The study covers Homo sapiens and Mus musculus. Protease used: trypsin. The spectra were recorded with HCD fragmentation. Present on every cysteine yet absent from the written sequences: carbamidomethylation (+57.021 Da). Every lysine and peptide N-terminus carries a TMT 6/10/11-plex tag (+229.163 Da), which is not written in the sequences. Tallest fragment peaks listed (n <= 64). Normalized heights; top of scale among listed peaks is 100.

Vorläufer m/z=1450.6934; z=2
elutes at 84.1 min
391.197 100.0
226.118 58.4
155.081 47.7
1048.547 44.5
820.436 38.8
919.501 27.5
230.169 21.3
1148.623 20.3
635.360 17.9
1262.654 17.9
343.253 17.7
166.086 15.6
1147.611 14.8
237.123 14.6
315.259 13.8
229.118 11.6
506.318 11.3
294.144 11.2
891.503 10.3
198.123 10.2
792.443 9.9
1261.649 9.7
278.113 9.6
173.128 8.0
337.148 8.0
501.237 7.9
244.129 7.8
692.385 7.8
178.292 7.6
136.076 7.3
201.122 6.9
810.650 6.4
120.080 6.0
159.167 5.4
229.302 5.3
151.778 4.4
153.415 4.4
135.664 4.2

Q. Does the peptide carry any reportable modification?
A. No, nothing to report.

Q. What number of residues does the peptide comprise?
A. 25 residues long.

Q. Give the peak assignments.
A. 391.197 y4+ | 226.118 internal QP | 155.081 internal PG | 1048.547 b7+ | 820.436 b5+ | 919.501 b6+ | 230.169 intact tag | 1148.623 b8+ M+1 | 635.360 b3+ | 343.253 b1+ | 166.086 y1+ | 1147.611 b8+ | 237.123 y2+ | 315.259 a1+ | 229.118 internal VE | 506.318 b2+ | 294.144 y3+ | 198.123 internal QP-CO | 792.443 a5+ | 1261.649 b9+ | 278.113 internal YN | 173.128 internal SI-CO | 692.385 b4+ | 136.076 immonium Y | 201.122 internal SI | 120.080 immonium F

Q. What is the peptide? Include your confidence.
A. IYEGQVEVNGGEYNVESIDGQPGAF (very strong, 99%)

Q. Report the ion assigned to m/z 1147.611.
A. m/z 1147.611 is identified as b8+, representing the first 8 residues (IYEGQVEV), charge 1+.

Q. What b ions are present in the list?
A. b1, b2, b3, b4, b5, b6, b7, b8 and b9.